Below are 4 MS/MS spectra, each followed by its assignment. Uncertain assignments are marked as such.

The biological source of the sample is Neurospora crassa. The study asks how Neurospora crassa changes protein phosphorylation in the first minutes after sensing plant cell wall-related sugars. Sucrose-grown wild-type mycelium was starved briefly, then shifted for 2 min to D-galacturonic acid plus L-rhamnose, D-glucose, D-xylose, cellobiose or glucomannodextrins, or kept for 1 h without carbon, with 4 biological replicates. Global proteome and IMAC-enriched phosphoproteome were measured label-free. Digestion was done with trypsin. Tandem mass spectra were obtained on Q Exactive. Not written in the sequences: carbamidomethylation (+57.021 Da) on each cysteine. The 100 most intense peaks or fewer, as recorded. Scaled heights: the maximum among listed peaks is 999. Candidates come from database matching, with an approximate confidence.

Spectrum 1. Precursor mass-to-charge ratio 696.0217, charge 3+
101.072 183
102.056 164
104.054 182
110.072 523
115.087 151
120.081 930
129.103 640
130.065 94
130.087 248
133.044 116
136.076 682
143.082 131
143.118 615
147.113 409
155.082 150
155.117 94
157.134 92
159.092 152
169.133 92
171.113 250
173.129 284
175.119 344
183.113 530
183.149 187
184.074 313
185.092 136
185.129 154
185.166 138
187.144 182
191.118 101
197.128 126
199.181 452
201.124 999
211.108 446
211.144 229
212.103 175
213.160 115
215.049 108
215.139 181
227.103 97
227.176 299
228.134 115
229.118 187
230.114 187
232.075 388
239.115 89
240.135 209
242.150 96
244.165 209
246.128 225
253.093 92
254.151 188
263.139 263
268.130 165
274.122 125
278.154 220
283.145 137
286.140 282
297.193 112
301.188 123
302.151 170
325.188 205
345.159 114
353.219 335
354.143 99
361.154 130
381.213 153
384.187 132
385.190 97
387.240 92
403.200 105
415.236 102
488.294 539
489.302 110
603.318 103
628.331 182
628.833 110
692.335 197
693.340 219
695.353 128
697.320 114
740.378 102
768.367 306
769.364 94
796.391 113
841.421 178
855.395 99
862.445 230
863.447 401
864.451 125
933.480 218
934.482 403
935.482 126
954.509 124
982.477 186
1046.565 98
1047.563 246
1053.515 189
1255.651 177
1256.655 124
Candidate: EVGIACLSPGFITHDPLMK via the M+1 peak, probability 0.99
Peaks accounted for:
- 102.06: a1
- 104.05: Imm-M
- 110.07: Imm-H
- 120.08: Imm-F
- 129.10: y1-18
- 130.09: y1-17
- 133.04: Imm-C(cam)
- 147.11: y1
- 201.12: a2
- 211.11: b2-18
- 229.12: b2
- 242.15: int GIA
- 268.13: b3-18
- 278.15: y2
- 286.14: b3
- 302.15: int PGF
- 345.16: int IAC
- 354.14: int THD
- 361.15: int CLS
- 381.21: b4-18
- 415.24: int PGFI
- 488.29: y4
- 489.30: y4 M+1
- 603.32: y5
- 628.33: y11^2
- 628.83: y11^2 M+1
- 740.38: y6
- 841.42: y7
- 954.51: y8
- 1255.65: y11
- 1256.66: y11 M+1

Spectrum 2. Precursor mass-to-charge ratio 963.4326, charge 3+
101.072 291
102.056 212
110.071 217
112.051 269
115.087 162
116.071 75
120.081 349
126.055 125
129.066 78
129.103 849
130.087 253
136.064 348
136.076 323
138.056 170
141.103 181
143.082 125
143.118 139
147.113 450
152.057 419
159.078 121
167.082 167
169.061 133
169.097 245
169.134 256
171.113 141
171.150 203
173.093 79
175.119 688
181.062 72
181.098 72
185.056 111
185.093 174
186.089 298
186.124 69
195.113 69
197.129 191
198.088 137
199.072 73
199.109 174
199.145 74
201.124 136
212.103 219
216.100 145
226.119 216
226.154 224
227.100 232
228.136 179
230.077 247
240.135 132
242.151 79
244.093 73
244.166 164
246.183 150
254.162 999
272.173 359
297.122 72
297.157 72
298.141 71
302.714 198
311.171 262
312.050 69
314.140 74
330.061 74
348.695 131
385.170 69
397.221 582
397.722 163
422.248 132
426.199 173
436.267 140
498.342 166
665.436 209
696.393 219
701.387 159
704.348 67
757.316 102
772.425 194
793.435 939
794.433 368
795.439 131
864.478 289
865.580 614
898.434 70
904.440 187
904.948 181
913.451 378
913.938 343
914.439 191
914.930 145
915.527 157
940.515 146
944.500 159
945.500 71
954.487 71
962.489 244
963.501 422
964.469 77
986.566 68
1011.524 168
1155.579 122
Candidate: RPS[+79.9663]IAT[+79.9663]TSSSQNLDNGSFAPPSSIHR via the M+1 peak, probability 0.20 or RPS[+79.9663]IATTSS[+79.9663]SQNLDNGSFAPPSSIHR via the M+1 peak, probability 0.20 or RPS[+79.9663]IATT[+79.9663]SSSQNLDNGSFAPPSSIHR via the M+1 peak, probability 0.15 or RPS[+79.9663]IATTS[+79.9663]SSQNLDNGSFAPPSSIHR via the M+1 peak, probability 0.15
Same sequence; the site is what is uncertain.
Peaks accounted for, assuming the first:
- 101.07: Imm-Q
- 110.07: Imm-H
- 120.08: Imm-F
- 175.12: y1
- 254.16: b2
- 348.70: y6^2
- 397.22: y7^2
- 397.72: y7^2 M+1
- 436.27: b4-98
- 696.39: y6
- 793.44: y7
- 794.43: y7 M+1
- 795.44: y7 M+2
- 864.48: y8
- 913.94: y17^2
- 914.44: y17^2 M+1
- 1011.52: y9
- 1155.58: y11

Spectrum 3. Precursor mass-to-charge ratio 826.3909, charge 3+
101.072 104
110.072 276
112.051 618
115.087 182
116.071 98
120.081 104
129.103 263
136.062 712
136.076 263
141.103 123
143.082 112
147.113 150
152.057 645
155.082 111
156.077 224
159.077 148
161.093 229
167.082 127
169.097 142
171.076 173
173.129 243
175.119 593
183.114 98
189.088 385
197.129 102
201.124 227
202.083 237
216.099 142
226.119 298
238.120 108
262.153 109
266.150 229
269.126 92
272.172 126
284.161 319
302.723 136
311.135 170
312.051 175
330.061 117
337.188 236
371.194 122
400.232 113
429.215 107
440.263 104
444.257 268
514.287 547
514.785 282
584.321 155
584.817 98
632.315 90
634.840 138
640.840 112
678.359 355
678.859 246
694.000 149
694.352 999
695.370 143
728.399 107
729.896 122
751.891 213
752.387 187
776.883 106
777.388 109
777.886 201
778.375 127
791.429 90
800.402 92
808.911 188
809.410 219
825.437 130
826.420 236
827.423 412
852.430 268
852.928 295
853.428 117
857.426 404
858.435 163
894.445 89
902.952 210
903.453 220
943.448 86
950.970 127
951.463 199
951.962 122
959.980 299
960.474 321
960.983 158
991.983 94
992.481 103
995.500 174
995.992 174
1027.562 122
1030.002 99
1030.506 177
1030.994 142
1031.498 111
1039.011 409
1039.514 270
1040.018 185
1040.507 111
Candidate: TSISANTSNFSTAS[+79.9663]PATASRPATR via the M+1 peak, probability 0.90 or TSISANTSNFST[+79.9663]ASPATASRPATR via the M+1 peak, probability 0.05
Same sequence; the site is what is uncertain.
Peaks accounted for, assuming the first:
- 120.08: Imm-F
- 161.09: a2
- 171.08: b2-18
- 175.12: y1
- 189.09: b2
- 284.16: b3-18
- 371.19: b4-18
- 444.26: y4
- 514.29: y10^2
- 514.79: y10^2 M+1
- 584.32: y12-98^2
- 584.82: y12-98^2 M+1
- 634.84: y13-98^2
- 678.36: y14-98^2
- 678.86: y14-98^2 M+1
- 751.89: y15-98^2
- 752.39: y15-98^2 M+1
- 808.91: y16-98^2
- 809.41: y16-98^2 M+1
- 852.43: y17-98^2
- 852.93: y17-98^2 M+1
- 853.43: y17-98^2 M+2
- 902.95: y18-98^2
- 903.45: y18-98^2 M+1
- 959.98: y19-98^2
- 960.47: y19-98^2 M+1
- 960.98: y19-98^2 M+2
- 995.50: y20-98^2
- 1027.56: y10
- 1039.01: y21-98^2
- 1039.51: y21-98^2 M+1
- 1040.02: y21-98^2 M+2

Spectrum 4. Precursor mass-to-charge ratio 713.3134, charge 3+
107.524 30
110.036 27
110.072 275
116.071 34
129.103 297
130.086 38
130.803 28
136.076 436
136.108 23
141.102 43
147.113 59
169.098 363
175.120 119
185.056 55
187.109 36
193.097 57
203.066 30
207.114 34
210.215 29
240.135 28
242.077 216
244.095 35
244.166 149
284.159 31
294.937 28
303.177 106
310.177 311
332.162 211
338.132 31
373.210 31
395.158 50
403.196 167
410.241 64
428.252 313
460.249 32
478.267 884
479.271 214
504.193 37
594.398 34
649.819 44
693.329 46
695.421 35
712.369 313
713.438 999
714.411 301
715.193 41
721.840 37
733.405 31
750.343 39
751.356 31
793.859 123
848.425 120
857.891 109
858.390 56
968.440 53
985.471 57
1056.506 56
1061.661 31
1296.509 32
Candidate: DSGYGASGGSGGQAHDEFGRPK via the M+1 peak, probability 0.99
Peaks accounted for:
- 110.07: Imm-H
- 129.10: y1-18
- 130.09: y1-17
- 136.08: Imm-Y
- 147.11: y1
- 185.06: b2-18
- 203.07: b2
- 242.08: b3-18
- 244.17: y2
- 649.82: y12^2
- 693.33: y13^2
- 721.84: y14^2
- 733.41: y6
- 750.34: y15^2
- 793.86: y16^2
- 848.43: y7
- 857.89: y18^2
- 858.39: y18^2 M+1
- 968.44: y8-17
- 985.47: y8
- 1056.51: y9